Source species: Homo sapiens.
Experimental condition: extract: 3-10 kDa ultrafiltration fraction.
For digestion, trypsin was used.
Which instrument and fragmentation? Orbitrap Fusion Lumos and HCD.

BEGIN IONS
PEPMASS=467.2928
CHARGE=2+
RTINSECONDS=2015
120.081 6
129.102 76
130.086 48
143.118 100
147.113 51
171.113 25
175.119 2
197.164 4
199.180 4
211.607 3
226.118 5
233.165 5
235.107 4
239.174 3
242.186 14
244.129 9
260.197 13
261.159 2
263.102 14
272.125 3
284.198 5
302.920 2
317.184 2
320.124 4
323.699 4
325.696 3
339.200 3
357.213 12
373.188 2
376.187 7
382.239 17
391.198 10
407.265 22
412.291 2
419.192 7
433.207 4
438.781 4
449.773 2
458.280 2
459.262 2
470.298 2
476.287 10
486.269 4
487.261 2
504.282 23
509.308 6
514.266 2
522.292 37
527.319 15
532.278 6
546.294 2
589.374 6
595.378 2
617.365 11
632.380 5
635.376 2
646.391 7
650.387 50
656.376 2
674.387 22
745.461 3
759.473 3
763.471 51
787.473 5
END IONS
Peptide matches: {"GLLKDFLK": "99%"}
Modified residues: none | Chemical formula: C45H76N10O11 | Theoretical neutral mass: 932.5695 Da | Explained intensity: 87% | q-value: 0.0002
Assignments: 143.118: a2 | 129.102: y1-H2O | 147.113: y1 | 763.471: y6 | 650.387: y5 | 130.086: y1-NH3 | 522.292: y4 | 171.113: b2 | 504.282: y4-H2O | 674.387: b6 | 407.265: y3 | 382.239: y6++ | 527.319: b5 | 242.186: y2-H2O | 263.102: internal DF | 260.197: y2 | 357.213: internal LKD | 391.198: internal KDF | 244.129: internal KD | 646.391: a6 | 376.187: internal DFL | 120.081: imm(F) | 509.308: b5-H2O | 233.165: internal FL-CO | 632.380: y5-H2O | 787.473: b7 | 284.198: b3 | 438.781: y7++ | 235.107: internal DF-CO | 759.473: a7 | 325.696: y5++ | 745.461: y6-H2O | 261.159: internal FL | 412.291: b4 | 470.298: internal LLKD | 656.376: b6-H2O | 317.184: y5-NH3++